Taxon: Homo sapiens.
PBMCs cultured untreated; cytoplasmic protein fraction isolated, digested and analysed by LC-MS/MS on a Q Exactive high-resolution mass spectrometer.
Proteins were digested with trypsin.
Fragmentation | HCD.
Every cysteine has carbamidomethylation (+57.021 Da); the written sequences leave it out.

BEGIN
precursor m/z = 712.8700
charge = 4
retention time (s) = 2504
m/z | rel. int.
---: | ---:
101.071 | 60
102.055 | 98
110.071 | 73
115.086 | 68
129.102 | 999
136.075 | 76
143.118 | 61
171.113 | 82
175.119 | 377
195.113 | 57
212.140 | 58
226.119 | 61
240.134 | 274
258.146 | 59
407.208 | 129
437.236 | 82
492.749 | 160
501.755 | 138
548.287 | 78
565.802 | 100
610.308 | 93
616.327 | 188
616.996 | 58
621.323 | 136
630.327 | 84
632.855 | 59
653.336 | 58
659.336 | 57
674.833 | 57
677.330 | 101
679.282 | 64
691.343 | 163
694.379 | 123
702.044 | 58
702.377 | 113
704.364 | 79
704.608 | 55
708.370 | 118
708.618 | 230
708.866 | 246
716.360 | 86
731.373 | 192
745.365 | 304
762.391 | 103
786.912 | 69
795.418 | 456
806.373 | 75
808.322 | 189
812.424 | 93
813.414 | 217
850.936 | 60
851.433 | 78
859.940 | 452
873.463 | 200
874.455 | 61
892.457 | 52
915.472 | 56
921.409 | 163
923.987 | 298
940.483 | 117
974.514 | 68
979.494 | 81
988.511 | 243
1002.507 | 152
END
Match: KREMAEKEKEKIEREKEELMER
Reliability: high, 99%
Mods: none
Chemical formula: C118H206N36O41S2
Precursor mass error: -2.6 ppm
Share of listed intensity explained: 66%
Backbone bonds with an ion: 14 of 21
Protein's organism: Homo sapiens
Observed mass: 2847.451 Da
Fragment ions: imm. E = 102.055, y_1+ = 175.119, internal EK-H2O = 240.134, internal EK = 258.146, y_9+++ = 407.208, b_7++ = 437.236, b_8-H2O++ = 492.749, b_8++ = 501.755, y_4+ = 548.287, b_9++ = 565.802, y_9++ = 610.308, b_5+ = 616.327, b_10-H2O++ = 621.323, b_10++ = 630.327, y_15+++ = 659.336, y_10++ = 674.833, y_5+ = 677.330, b_11++ = 694.379, y_16+++ = 702.044, y_16+++ iso1 = 702.377, precursor-H2O++++ = 708.370, precursor-NH3++++ = 708.618, precursor-NH3++++ iso1 = 708.866, y_11++ = 731.373, b_6+ = 745.365, y_12-NH3++ = 786.912, y_12++ = 795.418, y_6+ = 806.373, y_19+++ = 812.424, y_13-H2O++ = 850.936, y_13-NH3++ = 851.433, y_13++ = 859.940, b_7+ = 873.463, y_14-NH3++ = 915.472, y_14++ = 923.987, a_8+ = 974.514, y_15-H2O++ = 979.494, y_15++ = 988.511, b_8+ = 1002.507